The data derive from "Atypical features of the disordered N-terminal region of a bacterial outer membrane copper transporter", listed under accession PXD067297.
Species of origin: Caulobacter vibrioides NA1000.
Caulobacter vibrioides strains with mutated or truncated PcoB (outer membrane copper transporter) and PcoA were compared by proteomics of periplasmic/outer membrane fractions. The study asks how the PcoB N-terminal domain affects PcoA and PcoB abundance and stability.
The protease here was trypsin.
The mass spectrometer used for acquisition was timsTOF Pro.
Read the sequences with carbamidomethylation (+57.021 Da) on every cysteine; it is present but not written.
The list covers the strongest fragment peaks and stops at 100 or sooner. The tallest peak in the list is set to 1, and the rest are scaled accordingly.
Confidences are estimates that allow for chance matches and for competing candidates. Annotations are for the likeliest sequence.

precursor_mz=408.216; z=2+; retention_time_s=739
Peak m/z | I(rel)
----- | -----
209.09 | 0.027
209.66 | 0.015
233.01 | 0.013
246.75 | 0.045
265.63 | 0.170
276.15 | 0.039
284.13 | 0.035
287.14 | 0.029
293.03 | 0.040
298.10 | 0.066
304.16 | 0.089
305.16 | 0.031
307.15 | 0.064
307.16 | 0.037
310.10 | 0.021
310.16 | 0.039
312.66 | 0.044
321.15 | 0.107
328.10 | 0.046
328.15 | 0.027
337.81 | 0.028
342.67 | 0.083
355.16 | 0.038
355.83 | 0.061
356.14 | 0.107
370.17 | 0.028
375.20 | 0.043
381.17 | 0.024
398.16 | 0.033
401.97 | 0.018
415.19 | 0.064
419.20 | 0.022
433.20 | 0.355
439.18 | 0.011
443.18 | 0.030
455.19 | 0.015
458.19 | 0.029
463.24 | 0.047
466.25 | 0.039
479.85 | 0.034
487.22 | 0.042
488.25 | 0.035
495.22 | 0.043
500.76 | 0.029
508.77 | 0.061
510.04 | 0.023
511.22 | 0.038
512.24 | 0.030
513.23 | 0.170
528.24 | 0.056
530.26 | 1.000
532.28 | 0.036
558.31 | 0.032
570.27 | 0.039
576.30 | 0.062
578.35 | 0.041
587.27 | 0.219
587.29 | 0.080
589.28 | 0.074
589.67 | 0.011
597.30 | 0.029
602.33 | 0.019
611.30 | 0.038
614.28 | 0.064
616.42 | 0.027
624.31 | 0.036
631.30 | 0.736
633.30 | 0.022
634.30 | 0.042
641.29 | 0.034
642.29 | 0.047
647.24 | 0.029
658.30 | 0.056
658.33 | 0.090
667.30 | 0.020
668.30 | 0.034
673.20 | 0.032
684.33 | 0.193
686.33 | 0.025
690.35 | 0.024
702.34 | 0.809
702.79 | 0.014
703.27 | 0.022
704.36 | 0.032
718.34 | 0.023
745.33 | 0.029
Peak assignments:
y3	433.20
y4	530.26
y4++	265.63
y5	631.30
y6	702.34
y2-NH3	287.14
y3-H2O	415.19
y4-H2O	512.24
y4-NH3	513.23
y5-NH3	614.28
y5-H2O++	307.15
y6-H2O	684.33
y6-H2O++	342.67
int. TPE	328.15
int. PEE	356.14
Peptide: IATPEER - confident
Theoretical neutral mass: 814.4185 Da
Bond coverage: 4 of 6
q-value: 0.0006
Organism: Caulobacter vibrioides
Measured neutral mass: 814.417 Da